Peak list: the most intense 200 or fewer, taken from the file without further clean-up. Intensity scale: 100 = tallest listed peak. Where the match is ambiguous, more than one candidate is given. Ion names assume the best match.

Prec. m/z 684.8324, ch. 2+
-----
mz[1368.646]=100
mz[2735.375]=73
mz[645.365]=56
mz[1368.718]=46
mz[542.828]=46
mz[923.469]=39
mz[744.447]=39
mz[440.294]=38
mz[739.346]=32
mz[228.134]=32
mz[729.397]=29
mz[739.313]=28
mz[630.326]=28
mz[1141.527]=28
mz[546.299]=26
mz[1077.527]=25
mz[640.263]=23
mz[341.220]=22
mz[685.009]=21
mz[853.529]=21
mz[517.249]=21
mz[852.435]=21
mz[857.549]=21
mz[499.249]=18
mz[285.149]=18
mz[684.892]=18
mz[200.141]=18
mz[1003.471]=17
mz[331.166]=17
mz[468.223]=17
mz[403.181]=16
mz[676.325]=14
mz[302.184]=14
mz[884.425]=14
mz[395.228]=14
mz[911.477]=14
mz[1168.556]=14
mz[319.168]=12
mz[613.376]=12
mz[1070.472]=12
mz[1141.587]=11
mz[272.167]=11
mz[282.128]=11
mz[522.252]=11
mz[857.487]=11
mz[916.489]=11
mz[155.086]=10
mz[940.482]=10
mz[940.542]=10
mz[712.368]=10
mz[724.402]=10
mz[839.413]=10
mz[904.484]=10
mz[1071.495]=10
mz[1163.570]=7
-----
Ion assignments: 200.141 [a2]; 228.134 [b2]; 331.166 [y4]; 341.220 [int(ALVG)]; 468.223 [y5]; 517.249 [b5]; 630.326 [b6]; 640.263 [y7]; 676.325 [p-NH3 2+]; 712.368 [b7-NH3]; 729.397 [b7]; 739.346 [y8]; 852.435 [y9]; 884.425 [b9-NH3]; 923.469 [y10]; 1070.472 [y11]; 1141.527 [y12]
Possible sequences:
1. NLAM[Oxidation]ALVGDHPGAS, probability 99%
PTMs: oxidation on M4
Calculated monoisotopic mass: 1367.6503 Da
Precursor mass error: -0.1 ppm
Share of listed intensity explained: 31%
Backbone bonds with an ion: 8 of 13
Stretches of unproven order: N1-L2, G8-D9, P11-S14

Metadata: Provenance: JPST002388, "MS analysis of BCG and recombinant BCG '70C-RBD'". The peptides result from digestion with trypsin. Instrument used: TripleTOF 5600.